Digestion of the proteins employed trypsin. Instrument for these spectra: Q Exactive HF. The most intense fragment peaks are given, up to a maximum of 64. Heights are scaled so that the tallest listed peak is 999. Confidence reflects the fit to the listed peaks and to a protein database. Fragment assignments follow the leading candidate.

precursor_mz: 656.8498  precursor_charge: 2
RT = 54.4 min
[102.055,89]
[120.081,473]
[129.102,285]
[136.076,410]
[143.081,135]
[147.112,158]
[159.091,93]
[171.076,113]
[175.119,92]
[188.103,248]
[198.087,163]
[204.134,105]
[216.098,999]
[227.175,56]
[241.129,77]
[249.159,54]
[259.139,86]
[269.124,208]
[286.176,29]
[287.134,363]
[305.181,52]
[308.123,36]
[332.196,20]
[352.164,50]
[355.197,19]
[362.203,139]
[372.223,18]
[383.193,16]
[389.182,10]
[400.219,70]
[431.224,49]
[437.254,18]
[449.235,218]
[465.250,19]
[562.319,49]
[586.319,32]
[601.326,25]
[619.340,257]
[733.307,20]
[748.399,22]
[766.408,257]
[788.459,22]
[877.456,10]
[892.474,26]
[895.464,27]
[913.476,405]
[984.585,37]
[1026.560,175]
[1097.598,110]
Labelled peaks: 147.112 y_1; 204.134 y_2; 305.181 y_3; 362.203 y_4; 449.235 y_5; 562.319 y_6; 619.340 y_7; 766.408 y_8; 913.476 y_9; 1026.560 y_10; 1097.598 y_11; 216.098 b_2; 287.134 b_3; 400.219 b_4; 129.102 y_1-H2O; 431.224 y_5-H2O; 601.326 y_7-H2O; 748.399 y_8-H2O; 895.464 y_9-H2O; 198.087 b_2-H2O; 269.124 b_3-H2O; 383.193 b_4-NH3; 188.103 a_2; 259.139 a_3; 372.223 a_4; 286.176 int(TAI); 332.196 int(AIF); 352.164 int(FFG); 465.250 int(IFFG); 120.081 F immonium
Peptide: NTAIFFGLSGTGK
Confidence: 0.99
Mods: none | Elemental formula: C60H93N15O18 | Calculated mass: 1311.6823 Da | Intensity explained: 79% | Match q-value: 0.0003 | Observed mass: 1311.685 Da | Order not shown by the fragments: N1-T2